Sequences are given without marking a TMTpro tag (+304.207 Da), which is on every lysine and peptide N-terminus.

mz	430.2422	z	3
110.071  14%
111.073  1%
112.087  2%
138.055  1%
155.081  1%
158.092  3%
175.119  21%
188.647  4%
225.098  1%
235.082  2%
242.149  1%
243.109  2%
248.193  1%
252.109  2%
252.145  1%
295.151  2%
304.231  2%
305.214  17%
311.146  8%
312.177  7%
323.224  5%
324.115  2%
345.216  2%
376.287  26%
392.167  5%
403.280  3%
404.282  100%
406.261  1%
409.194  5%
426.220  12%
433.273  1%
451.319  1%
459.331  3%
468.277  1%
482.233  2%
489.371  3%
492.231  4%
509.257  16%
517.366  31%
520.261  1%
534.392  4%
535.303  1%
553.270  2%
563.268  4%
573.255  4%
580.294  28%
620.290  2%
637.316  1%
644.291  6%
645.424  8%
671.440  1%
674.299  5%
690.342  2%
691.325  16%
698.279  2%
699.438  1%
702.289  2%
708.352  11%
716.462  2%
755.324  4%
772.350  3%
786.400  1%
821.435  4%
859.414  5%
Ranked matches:
1. VIQAM[+15.9949]NHR: confident
Elemental formula: C48[13C]7H94N16[15N]2O15S | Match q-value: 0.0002 | Source protein: DnaJ heat shock protein family (Hsp40) member C13 (Dnajc13, D4AFX7) | Position in protein: 2059-2066 | Taxon: Mus musculus | Residues the ladder does not order: none
Fragment matches:
110.071  14% "imm(H)"
111.073  1% "unknown"
112.087  2% "imm(R-NH3)"
138.055  1% "unknown"
155.081  1% "unknown"
158.092  3% "y(1)-NH3"
175.119  21% "y(1)"
188.647  4% "unknown"
225.098  1% "unknown"
235.082  2% "unknown"
242.149  1% "int(IQ)"
243.109  2% "unknown"
248.193  1% "unknown"
252.109  2% "int(NH)"
252.145  1% "unknown"
295.151  2% "y(2)-NH3"
304.231  2% "unknown"
305.214  17% "cleaved tag"
311.146  8% "unknown"
312.177  7% "y(2)"
323.224  5% "unknown"
324.115  2% "unknown"
345.216  2% "unknown"
376.287  26% "a(1)"
392.167  5% "unknown"
403.280  3% "unknown"
404.282  100% "b(1)"
406.261  1% "unknown"
409.194  5% "y(3)-NH3"
426.220  12% "y(3)"
433.273  1% "unknown"
451.319  1% "unknown"
459.331  3% "unknown"
468.277  1% "unknown"
482.233  2% "unknown"
489.371  3% "a(2)"
492.231  4% "unknown"
509.257  16% "y(4)-CH4SO"
517.366  31% "b(2)"
520.261  1% "unknown"
534.392  4% "unknown"
535.303  1% "unknown"
553.270  2% "unknown"
563.268  4% "unknown"
573.255  4% "y(4)"
580.294  28% "y(5)-CH4SO"
620.290  2% "unknown"
637.316  1% "unknown"
644.291  6% "y(5)"
645.424  8% "b(3)"
671.440  1% "unknown"
674.299  5% "unknown"
690.342  2% "unknown"
691.325  16% "unknown"
698.279  2% "unknown"
699.438  1% "b(4)-NH3"
702.289  2% "unknown"
708.352  11% "y(6)-CH4SO"
716.462  2% "b(4)"
755.324  4% "y(6)-NH3"
772.350  3% "y(6)"
786.400  1% "unknown"
821.435  4% "y(7)-CH4SO"
859.414  5% "unknown"

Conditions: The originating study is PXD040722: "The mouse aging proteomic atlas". The sample is from Mus musculus. Sample details: strain: C57BL/6J; genotype: wild type; mixed in run: ages 6, 15, 24 and 30 months. The digestion used trypsin. Instrument: Orbitrap Fusion Lumos.